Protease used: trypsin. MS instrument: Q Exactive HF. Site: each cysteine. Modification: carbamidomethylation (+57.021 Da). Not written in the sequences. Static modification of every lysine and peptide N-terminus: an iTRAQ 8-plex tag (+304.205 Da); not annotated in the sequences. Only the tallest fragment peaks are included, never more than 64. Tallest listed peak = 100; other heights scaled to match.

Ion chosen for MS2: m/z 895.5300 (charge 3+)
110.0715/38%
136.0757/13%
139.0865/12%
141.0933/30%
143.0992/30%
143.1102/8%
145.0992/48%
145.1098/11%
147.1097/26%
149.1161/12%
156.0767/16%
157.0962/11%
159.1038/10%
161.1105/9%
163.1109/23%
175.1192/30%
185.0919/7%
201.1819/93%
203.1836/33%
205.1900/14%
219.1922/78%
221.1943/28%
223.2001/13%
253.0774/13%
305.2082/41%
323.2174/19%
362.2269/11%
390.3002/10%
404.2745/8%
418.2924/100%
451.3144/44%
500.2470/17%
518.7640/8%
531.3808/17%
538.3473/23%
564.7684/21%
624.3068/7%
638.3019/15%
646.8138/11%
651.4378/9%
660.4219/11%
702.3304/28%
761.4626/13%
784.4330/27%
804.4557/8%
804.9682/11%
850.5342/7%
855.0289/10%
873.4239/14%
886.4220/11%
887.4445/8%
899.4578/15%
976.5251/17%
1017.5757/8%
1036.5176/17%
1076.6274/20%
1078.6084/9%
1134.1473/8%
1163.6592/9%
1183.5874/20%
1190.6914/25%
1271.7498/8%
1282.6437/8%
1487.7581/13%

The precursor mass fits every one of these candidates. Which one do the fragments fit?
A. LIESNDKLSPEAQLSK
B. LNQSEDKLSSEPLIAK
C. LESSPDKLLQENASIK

LIESNDKLSPEAQLSK, listed as A.

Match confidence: very high
Peak assignments:
| m/z | ion |
|---|---|
| 451.3144 | y1 |
| 538.3473 | y2 |
| 651.4378 | y3 |
| 850.5342 | y5 |
| 1076.6274 | y7 |
| 1163.6592 | y8 |
| 855.0289 | y10^2 |
| 1134.1473 | y15^2 |
| 418.2924 | b1 |
| 531.3808 | b2 |
| 660.4219 | b3 |
| 976.5251 | b6 |
| 761.4626 | b8^2 |
| 804.9682 | b9^2 |
| 1017.5757 | b13^2 |
| 390.3002 | a1 |